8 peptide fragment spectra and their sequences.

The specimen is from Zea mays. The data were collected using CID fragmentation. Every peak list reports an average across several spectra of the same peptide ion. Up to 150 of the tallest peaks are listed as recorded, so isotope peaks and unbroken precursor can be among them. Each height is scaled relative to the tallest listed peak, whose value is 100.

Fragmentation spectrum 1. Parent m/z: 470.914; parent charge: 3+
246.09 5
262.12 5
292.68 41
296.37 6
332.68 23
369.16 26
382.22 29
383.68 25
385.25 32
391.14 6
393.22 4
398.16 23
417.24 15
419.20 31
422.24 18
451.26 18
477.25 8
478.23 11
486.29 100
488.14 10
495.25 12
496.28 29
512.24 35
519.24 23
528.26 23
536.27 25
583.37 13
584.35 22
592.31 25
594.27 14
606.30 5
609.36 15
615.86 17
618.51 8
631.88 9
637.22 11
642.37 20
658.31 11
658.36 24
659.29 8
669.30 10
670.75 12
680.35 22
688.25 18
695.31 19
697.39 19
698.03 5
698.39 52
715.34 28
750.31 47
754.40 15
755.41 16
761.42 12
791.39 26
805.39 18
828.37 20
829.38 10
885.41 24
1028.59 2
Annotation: 385.25 y3 +LPR, 486.29 y4 +T, 583.37 y5 +P, 697.39 y7 +GG, 754.40 y8 +G, 828.37 b8, 680.35 y7-NH3, 829.38 b8 M+1
Proposed sequence: LHGWYGGGPTLPR
Est. probability: 90%
Cleavages seen: 5 of 12

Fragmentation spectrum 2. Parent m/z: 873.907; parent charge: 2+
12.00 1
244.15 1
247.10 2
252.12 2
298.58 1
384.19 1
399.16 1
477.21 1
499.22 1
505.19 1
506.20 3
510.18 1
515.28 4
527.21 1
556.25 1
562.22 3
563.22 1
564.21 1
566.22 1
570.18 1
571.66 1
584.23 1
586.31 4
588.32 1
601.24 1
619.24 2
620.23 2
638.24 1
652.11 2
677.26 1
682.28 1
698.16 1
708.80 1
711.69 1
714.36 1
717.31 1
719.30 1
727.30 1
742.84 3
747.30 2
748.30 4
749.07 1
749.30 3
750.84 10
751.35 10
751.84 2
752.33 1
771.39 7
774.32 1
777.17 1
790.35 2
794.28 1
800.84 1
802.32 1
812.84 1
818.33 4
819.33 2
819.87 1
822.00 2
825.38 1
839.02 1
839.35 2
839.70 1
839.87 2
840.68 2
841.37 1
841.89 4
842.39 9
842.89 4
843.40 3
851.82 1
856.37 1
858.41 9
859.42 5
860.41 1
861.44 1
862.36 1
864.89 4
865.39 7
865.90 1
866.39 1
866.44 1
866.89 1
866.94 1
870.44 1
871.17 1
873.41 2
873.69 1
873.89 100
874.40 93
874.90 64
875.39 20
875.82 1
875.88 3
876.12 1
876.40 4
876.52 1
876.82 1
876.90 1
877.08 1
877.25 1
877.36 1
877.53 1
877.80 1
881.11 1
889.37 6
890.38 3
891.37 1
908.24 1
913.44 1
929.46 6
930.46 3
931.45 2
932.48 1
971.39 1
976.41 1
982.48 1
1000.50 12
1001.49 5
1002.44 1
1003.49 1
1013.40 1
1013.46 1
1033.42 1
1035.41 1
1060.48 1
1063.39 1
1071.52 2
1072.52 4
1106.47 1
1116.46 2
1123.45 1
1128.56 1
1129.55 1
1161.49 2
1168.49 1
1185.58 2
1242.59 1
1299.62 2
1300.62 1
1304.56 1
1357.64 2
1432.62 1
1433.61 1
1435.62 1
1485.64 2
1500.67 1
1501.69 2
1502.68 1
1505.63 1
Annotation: 515.28 y5, 586.31 y6 +A, 714.36 y8 +GA, 771.39 y9 +G, 858.41 y10 +S, 929.46 y11 +A, 1000.50 y12 +A, 1071.52 y13 +A, 1128.56 y14 +G, 1185.58 y15 +G, 1242.59 y16 +G, 1299.62 y17 +G, 1500.67 y20 +SGG, 750.84 y20^2+, 247.10 b2 +M(+15.99)V, 505.19 b6, 562.22 b7 +G, 619.24 b8 +G, 747.30 b10 +GA, 818.33 b11 +A, 889.37 b12 +A, 976.41 b13 +S, 1033.42 b14 +G, 1161.49 b16 +GA, 1432.62 b19 +AAE, 841.37 y10-NH3, 982.48 y12-H2O, 556.25 y14-NH3^2+, 601.24 b8-H2O, 825.38 b12-CH4SO, 1485.64 b20-H2O, 477.21 a6, 719.30 a10, 841.89 prec-CH4SO^2+, 864.89 prec-H2O^2+, 865.39 prec-NH3^2+, 873.89 prec^2+, 563.22 b7 M+1, 751.35 y20^2+ M+1, 751.84 y20^2+ M+2, 752.33 y20^2+ M+3, 819.33 b11 M+1, 859.42 y10 M+1, 860.41 y10 M+2, 865.90 prec-NH3^2+ M+1, 866.39 prec-NH3^2+ M+2, 866.89 prec-NH3^2+ M+3, 874.40 prec^2+ M+1, 874.90 prec^2+ M+2, 875.39 prec^2+ M+3, 890.38 b12 M+1, 891.37 b12 M+2, 930.46 y11 M+1, 931.45 y11 M+2, 1001.49 y12 M+1, 1129.55 y14 M+1, 1300.62 y17 M+1, 1433.61 b19 M+1
Proposed sequence: M(+15.99)VSGGGGGGAAASGGAAAEAPK
Est. probability: 99%
Cleavages seen: 14 of 21

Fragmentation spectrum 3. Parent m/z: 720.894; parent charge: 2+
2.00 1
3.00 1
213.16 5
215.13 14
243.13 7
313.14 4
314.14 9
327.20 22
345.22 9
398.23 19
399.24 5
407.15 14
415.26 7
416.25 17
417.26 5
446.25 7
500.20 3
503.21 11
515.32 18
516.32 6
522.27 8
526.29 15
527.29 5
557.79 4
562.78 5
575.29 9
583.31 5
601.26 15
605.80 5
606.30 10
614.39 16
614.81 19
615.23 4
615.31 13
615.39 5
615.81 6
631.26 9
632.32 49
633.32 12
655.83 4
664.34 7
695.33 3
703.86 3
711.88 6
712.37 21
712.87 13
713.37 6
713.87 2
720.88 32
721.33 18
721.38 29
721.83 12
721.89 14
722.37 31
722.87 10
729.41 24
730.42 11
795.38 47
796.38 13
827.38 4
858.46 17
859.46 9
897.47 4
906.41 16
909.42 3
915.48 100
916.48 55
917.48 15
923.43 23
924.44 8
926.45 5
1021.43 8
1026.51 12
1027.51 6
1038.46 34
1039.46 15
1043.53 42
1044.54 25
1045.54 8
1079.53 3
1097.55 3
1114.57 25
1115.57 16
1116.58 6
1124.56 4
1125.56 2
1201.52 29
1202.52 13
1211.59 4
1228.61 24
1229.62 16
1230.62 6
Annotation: 345.22 y3 +GIR, 416.25 y4 +A, 515.32 y5 +V, 614.39 y6 +V, 729.41 y7 +D, 858.46 y8 +E, 915.48 y9 +G, 1043.53 y10 +Q, 522.27 y10^2+, 1114.57 y11 +A, 557.79 y11^2+, 1228.61 y12 +N, 614.81 y12^2+, 664.34 y13^2+ +V, 213.16 b2 +LV, 327.20 b3 +N, 398.23 b4 +A, 526.29 b5 +Q, 583.31 b6 +G, 827.38 b8 +ED, 926.45 b9 +V, 897.47 y9-H2O, 1026.51 y10-NH3, 1097.55 y11-NH3, 1211.59 y12-NH3, 605.80 y12-H2O^2+, 606.30 y12-NH3^2+, 655.83 y13-NH3^2+, 695.33 b7-NH3, 909.42 b9-NH3, 1079.53 b11-NH3, 711.88 prec-H2O^2+, 720.88 prec^2+, 314.14 int(NAQ), 399.24 b4 M+1, 417.26 y4 M+1, 516.32 y5 M+1, 527.29 b5 M+1, 615.31 y12^2+ M+1, 615.81 y12^2+ M+2, 721.38 prec^2+ M+1, 721.89 prec^2+ M+2, 730.42 y7 M+1, 859.46 y8 M+1, 916.48 y9 M+1, 917.48 y9 M+2, 1027.51 y10-NH3 M+1, 1044.54 y10 M+1, 1045.54 y10 M+2, 1115.57 y11 M+1, 1116.58 y11 M+2, 1229.62 y12 M+1, 1230.62 y12 M+2
Proposed sequence: LVNAQGEDVVAGIR
Est. probability: 99%
Cleavages seen: 11 of 13

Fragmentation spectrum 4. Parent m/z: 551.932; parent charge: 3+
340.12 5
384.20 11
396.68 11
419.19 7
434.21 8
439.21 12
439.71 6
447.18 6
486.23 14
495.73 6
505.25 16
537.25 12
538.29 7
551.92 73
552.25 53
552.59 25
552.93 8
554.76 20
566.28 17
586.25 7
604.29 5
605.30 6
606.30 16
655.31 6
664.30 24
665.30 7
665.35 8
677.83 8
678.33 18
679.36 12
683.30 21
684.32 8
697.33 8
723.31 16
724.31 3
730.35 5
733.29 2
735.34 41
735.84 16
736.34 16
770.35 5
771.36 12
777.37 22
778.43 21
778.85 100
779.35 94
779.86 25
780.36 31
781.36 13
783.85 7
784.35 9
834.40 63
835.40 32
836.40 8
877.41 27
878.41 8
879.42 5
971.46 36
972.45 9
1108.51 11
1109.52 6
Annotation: 664.30 y5, 777.37 y6 +L, 834.40 y7 +G, 971.46 y8 +H, 486.23 y8^2+, 1108.51 y9 +H, 554.76 y9^2+, 604.29 y10^2+ +V, 677.83 y11^2+ +F, 735.34 y12^2+ +D, 778.85 y13^2+ +S, 447.18 b4, 683.30 b6 +VH, 495.73 b9^2+ +HGL, 770.35 y13-NH3^2+, 972.45 b9-H2O, 419.19 a4, 655.31 a6, 551.92 prec^3+, 384.20 int(FVH), 552.25 prec^3+ M+1, 552.59 prec^3+ M+2, 552.93 prec^3+ M+3, 665.30 y5 M+1, 735.84 y12^2+ M+1, 736.34 y12^2+ M+2, 779.35 y13^2+ M+1, 779.86 y13^2+ M+2, 780.36 y13^2+ M+3, 835.40 y7 M+1, 836.40 y7 M+2, 1109.52 y9 M+1
Proposed sequence: PSDFVHHGLSC(+57.02)LER
Est. probability: 99%
Cleavages seen: 9 of 13

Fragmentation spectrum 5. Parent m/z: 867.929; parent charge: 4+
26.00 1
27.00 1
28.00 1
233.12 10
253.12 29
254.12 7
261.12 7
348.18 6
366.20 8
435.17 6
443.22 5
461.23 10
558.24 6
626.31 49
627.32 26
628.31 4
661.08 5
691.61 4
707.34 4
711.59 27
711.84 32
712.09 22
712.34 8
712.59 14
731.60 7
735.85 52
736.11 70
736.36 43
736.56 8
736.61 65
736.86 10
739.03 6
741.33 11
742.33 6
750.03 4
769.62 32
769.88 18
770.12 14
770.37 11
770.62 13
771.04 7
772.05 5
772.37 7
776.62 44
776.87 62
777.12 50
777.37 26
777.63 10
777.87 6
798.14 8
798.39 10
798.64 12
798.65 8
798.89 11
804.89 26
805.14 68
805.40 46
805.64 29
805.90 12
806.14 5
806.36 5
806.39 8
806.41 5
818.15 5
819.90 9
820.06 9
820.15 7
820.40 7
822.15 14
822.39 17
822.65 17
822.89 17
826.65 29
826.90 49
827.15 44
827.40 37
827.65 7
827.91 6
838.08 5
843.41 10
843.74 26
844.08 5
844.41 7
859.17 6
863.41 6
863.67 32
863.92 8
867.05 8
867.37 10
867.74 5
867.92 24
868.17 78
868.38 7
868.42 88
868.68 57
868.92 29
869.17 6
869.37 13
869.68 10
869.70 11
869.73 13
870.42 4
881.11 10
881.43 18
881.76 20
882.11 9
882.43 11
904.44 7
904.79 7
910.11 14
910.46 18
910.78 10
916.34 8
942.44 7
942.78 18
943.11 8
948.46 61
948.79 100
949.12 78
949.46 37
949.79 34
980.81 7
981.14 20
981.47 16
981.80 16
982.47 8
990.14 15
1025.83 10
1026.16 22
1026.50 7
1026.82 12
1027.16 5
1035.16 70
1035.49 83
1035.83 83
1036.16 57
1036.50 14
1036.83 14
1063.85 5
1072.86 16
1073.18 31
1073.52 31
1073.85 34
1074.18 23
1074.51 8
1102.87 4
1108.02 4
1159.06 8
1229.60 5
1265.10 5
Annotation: 253.12 y2 +SF, 366.20 y3 +L, 626.31 y5 +PY, 741.33 y6 +D, 843.41 b25^3+, 881.11 b26^3+ +L, 910.11 b27^3+ +S, 948.46 b28^3+ +D, 980.81 b29^3+ +P, 1035.16 b30^3+ +Y, 1072.86 b31^3+ +L, 348.18 y3-H2O, 863.41 prec-H2O^4+, 863.67 prec-NH3^4+, 867.92 prec^4+, 461.23 int(PYLS), 254.12 y2 M+1, 627.32 y5 M+1, 742.33 y6 M+1, 843.74 b25^3+ M+1, 844.08 b25^3+ M+2, 844.41 b25^3+ M+3, 863.92 prec-NH3^4+ M+1, 868.17 prec^4+ M+1, 868.42 prec^4+ M+2, 868.68 prec^4+ M+3, 881.43 b26^3+ M+1, 881.76 b26^3+ M+2, 882.11 b26^3+ M+3, 910.46 b27^3+ M+1, 910.78 b27^3+ M+2, 948.79 b28^3+ M+1, 949.12 b28^3+ M+2, 949.46 b28^3+ M+3, 981.14 b29^3+ M+1, 981.47 b29^3+ M+2, 981.80 b29^3+ M+3, 1035.49 b30^3+ M+1, 1035.83 b30^3+ M+2, 1036.16 b30^3+ M+3, 1073.18 b31^3+ M+1, 1073.52 b31^3+ M+2, 1073.85 b31^3+ M+3
Proposed sequence: LHVTIHADHEGGNISSHTGHLVGSALSDPYLSF
Est. probability: 90%
Cleavages seen: 7 of 32

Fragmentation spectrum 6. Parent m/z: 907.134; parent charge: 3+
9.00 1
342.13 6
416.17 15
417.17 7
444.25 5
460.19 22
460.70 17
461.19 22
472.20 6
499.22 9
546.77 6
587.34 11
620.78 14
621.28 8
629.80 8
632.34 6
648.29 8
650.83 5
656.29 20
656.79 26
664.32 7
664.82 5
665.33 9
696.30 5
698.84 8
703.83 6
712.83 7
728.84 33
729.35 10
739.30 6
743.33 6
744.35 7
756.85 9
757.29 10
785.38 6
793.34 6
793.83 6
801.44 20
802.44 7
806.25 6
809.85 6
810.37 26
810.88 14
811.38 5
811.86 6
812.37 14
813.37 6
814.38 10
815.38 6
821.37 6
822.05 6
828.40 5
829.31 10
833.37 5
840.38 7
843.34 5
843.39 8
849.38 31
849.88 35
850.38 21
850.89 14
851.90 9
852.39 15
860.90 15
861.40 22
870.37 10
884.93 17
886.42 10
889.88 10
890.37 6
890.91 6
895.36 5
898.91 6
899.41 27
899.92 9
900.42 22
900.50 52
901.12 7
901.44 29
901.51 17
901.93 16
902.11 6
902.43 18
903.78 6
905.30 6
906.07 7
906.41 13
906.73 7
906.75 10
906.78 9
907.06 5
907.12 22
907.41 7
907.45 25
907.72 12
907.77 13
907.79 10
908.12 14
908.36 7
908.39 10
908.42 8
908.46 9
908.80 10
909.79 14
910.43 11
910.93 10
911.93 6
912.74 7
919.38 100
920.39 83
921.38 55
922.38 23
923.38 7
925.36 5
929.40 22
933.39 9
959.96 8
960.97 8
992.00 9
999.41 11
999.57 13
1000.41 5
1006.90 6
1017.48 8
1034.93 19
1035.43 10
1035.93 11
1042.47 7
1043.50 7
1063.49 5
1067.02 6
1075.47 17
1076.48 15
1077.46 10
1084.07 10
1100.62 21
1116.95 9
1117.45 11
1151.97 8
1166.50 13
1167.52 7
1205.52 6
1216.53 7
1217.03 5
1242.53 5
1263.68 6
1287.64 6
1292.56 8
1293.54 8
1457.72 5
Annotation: 587.34 y5, 801.44 y7 +DV, 900.50 y8 +V, 999.57 y9 +V, 1100.62 y10 +T, 1263.68 y11 +Y, 664.32 b12^2+, 728.84 b13^2+ +E, 810.37 b14^2+ +Y, 860.90 b15^2+ +T, 910.43 b16^2+ +V, 959.96 b17^2+ +V, 1017.48 b18^2+ +D, 1067.02 b19^2+ +V, 901.12 prec-H2O^3+, 901.44 prec-NH3^3+, 907.12 prec^3+, 664.82 b12^2+ M+1, 665.33 b12^2+ M+2, 729.35 b13^2+ M+1, 802.44 y7 M+1, 810.88 b14^2+ M+1, 811.38 b14^2+ M+2, 861.40 b15^2+ M+1, 901.51 y8 M+1, 907.45 prec^3+ M+1, 907.79 prec^3+ M+2, 908.12 prec^3+ M+3, 910.93 b16^2+ M+1
Proposed sequence: PLHHFFGVSSFAEYTVVDVNQVVK
Est. probability: 90%
Cleavages seen: 8 of 23

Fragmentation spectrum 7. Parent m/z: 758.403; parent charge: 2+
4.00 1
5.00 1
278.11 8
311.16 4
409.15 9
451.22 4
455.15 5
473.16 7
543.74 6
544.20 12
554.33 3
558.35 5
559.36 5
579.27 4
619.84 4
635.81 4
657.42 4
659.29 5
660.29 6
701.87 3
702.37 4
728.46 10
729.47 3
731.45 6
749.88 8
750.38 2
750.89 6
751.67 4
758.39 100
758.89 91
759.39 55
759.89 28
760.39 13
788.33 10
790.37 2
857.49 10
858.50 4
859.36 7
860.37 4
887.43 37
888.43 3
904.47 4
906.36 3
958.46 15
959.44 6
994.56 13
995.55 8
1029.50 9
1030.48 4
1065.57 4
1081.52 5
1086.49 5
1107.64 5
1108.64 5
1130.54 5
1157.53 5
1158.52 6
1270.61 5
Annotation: 558.35 y6, 657.42 y7 +V, 728.46 y8 +A, 857.49 y9 +E, 994.56 y10 +H, 1107.64 y11 +L, 554.33 y11^2+, 619.84 y12^2+ +M, 278.11 b2 +NY, 409.15 b3 +M, 659.29 b5 +LH, 788.33 b6 +E, 859.36 b7 +A, 1086.49 b10 +VAG, 543.74 b10^2+, 1157.53 b11 +A, 579.27 b11^2+, 1270.61 b12 +L, 635.81 b12^2+, 749.88 prec-NH3^2+, 758.39 prec^2+, 451.22 int(LHEA), 729.47 y8 M+1, 750.38 prec-NH3^2+ M+1, 758.89 prec^2+ M+1, 759.39 prec^2+ M+2, 759.89 prec^2+ M+3, 858.50 y9 M+1, 860.37 b7 M+1, 995.55 y10 M+1, 1108.64 y11 M+1, 1158.52 b11 M+1
Proposed sequence: NYMLHEAVAGALVK
Est. probability: 99%
Cleavages seen: 10 of 13

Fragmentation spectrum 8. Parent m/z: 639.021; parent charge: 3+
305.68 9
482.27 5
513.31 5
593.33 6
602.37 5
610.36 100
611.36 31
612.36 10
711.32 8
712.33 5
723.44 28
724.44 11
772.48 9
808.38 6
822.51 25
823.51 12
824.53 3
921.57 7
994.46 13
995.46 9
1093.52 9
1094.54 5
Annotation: 513.31 y4, 610.36 y5 +P, 305.68 y5^2+, 723.44 y6 +L, 822.51 y7 +V, 921.57 y8 +V, 711.32 b6, 808.38 b7 +P, 994.46 b8 +W, 1093.52 b9 +V, 593.33 y5-NH3, 482.27 int(PWVV), 611.36 y5 M+1, 612.36 y5 M+2, 712.33 b6 M+1, 724.44 y6 M+1, 823.51 y7 M+1, 824.53 y7 M+2, 995.46 b8 M+1, 1094.54 b9 M+1
Proposed sequence: LSFFDTPWVVLPPIQR
Est. probability: 90%
Cleavages seen: 7 of 15